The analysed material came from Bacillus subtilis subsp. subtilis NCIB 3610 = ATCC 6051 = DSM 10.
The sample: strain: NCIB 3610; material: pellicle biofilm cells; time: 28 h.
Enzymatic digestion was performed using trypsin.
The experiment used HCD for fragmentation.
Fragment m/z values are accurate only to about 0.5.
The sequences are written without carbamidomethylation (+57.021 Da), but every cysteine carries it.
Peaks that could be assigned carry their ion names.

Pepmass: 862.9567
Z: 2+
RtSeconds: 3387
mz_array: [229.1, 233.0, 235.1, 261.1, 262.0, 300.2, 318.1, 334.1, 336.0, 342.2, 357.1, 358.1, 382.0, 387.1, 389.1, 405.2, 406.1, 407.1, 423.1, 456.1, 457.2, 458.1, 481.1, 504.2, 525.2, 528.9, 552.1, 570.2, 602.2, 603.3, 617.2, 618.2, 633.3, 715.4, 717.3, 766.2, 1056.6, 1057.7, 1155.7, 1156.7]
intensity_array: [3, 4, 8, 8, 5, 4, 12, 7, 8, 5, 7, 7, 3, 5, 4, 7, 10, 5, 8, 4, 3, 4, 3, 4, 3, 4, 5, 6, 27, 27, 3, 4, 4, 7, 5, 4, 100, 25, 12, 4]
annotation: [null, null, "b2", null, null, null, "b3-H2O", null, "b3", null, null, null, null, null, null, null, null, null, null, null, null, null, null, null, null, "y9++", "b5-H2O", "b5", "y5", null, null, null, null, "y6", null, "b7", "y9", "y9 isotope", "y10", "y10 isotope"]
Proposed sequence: FSTYAVPMIIGEIQR, 99%
PTMs: none
Formula: C79H125N19O22S
Theoretical neutral mass: 1723.8967 Da
Precursor mass error: +1.2 ppm
Share of listed intensity explained: 59%
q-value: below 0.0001
Source protein: RNA polymerase sigma-F factor (sigF, P07860)
Residues: 85-99
Taxon: Bacillus subtilis
Observed mass: 1723.899 Da